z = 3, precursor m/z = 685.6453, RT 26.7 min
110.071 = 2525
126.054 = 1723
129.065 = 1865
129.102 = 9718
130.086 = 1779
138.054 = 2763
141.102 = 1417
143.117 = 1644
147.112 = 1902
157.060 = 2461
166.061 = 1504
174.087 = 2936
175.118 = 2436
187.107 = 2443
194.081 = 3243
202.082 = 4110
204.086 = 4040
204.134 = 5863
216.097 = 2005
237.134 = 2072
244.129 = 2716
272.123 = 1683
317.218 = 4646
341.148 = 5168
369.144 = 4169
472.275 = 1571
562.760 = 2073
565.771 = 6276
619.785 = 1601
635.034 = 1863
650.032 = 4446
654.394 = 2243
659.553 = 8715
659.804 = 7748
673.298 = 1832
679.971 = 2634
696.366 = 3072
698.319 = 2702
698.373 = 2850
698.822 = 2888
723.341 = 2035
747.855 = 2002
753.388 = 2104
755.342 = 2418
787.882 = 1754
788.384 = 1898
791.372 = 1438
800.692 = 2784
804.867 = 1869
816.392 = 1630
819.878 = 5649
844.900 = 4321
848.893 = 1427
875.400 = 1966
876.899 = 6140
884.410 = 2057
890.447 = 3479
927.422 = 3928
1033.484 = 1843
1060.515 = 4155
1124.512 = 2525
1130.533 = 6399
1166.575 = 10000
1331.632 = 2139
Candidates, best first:
#1 NSSQGSVD[Carbamidomethyl]VSM[Oxidation]GHSSFISR (prob. 70%)
Observed mass: 2053.914 Da
Annotated peaks: 819.878: y15^2 | 1060.515: y10-CH4SO | 202.082: b2 | 927.422: y17^2 | 890.447: y8 | 696.366: y6 | 174.087: a2 | 698.822: y12^2+i | 244.129: GSV internal | 698.319: y12^2 | 679.971: precursor-NH3^3 | 110.071: imm H | 1124.512: y10 | 175.118: y1 | 1331.632: y12-CH4SO | 562.760: y10^2 | 747.855: y13^2 | 875.400: y16-NH3^2 | 788.384: y15-CH4SO^2+i | 787.882: y15-CH4SO^2 | 816.392: y7-NH3 | 791.372: y14^2

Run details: Material from Homo sapiens was analysed. The study examines how ferroptosis-induced reactive oxygen species oxidise and activate O-GlcNAc transferase (OGT), which O-GlcNAcylates FOXK2 to drive SLC7A11 transcription and ferroptosis resistance in hepatocellular carcinoma. Immunoprecipitated FOXK2 and gel-purified OGT were digested and analysed by LC-MS/MS to map O-GlcNAcylation and oxidation sites. Recorded for this sample: material: immunoprecipitated FOXK2 protein; extract: FOXK2 immunoprecipitation, S-Trap digest. Proteins were cut into peptides with trypsin. Fragmentation by HCD; spectra measured on Orbitrap Fusion Lumos.